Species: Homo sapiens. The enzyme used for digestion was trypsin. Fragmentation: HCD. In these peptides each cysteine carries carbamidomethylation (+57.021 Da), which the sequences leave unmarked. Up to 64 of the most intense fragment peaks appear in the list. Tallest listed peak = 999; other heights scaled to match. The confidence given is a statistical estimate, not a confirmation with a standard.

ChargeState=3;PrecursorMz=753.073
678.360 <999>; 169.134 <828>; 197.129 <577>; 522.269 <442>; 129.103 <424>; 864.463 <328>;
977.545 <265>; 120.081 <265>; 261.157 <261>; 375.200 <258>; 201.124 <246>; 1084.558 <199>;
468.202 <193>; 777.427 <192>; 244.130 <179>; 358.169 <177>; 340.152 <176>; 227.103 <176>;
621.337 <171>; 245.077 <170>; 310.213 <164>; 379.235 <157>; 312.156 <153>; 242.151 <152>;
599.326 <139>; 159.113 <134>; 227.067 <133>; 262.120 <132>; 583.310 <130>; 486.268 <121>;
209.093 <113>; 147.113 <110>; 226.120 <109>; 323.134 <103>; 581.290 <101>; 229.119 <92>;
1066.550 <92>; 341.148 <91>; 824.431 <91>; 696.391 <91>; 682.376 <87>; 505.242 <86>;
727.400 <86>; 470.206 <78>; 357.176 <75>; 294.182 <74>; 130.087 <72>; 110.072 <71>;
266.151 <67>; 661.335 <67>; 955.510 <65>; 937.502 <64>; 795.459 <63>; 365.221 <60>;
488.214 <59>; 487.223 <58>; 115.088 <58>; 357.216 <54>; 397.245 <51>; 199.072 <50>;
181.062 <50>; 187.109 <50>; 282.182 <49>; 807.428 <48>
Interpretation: EDIQLKDLEPVLSVGVFNNK
Est. probability: 0.99
Modifications: none
Formula: C101H165N25O33
Monoisotopic mass: 2256.2002 Da
Share of listed intensity explained: 78%
Bond coverage: 13 of 19
Protein match: Torsin-1B (TOR1B, O14657)
Species: Homo sapiens
Assignments:
120.081,imm. F
129.103,y_1-H2O
130.087,y_1-NH3
147.113,y_1
159.113,int(SV-CO)
169.134,int(PV-CO)
187.109,int(SV)
197.129,int(PV)
201.124,int(LS)
209.093,int(EP-H2O)
227.067,b_2-H2O
227.103,int(EP)
229.119,int(DI)
242.151,int(IQ)
244.130,y_2-NH3
245.077,b_2
261.157,y_2
262.120,int(FN)
310.213,int(PVL)
340.152,b_3-H2O
357.176,int(DIQ)
357.216,int(LKD)
358.169,y_3-NH3
375.200,y_3
397.245,int(PVLS)
505.242,y_4-NH3
522.269,y_4
581.290,b_5-H2O
621.337,y_5
661.335,y_6-NH3
678.360,y_6
727.400,b_6
777.427,y_7
864.463,y_8
937.502,b_8-H2O
955.510,b_8
977.545,y_9
1066.550,b_9-H2O
1084.558,b_9